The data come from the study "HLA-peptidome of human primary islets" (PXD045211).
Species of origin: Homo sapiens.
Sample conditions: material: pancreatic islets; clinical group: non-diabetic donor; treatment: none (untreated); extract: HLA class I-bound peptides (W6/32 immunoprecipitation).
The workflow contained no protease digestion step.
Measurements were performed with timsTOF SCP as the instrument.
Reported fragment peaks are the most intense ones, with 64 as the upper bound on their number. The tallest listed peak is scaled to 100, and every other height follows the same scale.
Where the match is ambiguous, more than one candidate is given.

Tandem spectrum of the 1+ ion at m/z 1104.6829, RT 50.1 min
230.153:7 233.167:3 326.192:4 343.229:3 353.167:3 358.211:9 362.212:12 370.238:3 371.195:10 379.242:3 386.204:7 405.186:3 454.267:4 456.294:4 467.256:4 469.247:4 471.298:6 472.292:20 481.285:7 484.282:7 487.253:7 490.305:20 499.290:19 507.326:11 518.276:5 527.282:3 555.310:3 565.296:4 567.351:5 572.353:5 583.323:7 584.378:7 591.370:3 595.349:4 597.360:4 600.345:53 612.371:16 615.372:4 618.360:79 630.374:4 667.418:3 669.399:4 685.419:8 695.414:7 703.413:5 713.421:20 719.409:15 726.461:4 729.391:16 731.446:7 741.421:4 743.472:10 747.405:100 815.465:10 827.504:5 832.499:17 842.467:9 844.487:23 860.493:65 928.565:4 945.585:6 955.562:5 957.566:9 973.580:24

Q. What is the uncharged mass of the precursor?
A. First m/z − 1.00728, then × 1: 1103.676 Da.

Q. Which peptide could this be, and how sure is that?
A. FLTKQEILL 99%

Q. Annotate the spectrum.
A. 747.405 is b6, 618.360 is b5, 860.493 is b7, 600.345 is b5-H2O, 973.580 is b8, 472.292 is b4-H2O, 490.305 is b4, 499.290 is internal KQEI, 832.499 is a7, 729.391 is b6-H2O, 719.409 is a6, 362.212 is b3, 371.195 is internal QEI, 743.472 is y6, 842.467 is b7-H2O, 358.211 is internal TKQ, 484.282 is internal QEIL, 230.153 is internal TK, 487.253 is internal TKQE, 386.204 is internal KQE, 471.298 is internal LTKQ, 945.585 is a8, 955.562 is b8-H2O, 827.504 is y7-NH3, 597.360 is y5-H2O, 615.372 is y5, 726.461 is y6-NH3, 233.167 is a2

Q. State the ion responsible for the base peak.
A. Peak m/z 747.405 -> b6: the first 6 residues (FLTKQE), charge 1+.

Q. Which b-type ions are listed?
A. b3, b4, b5, b6, b7 and b8.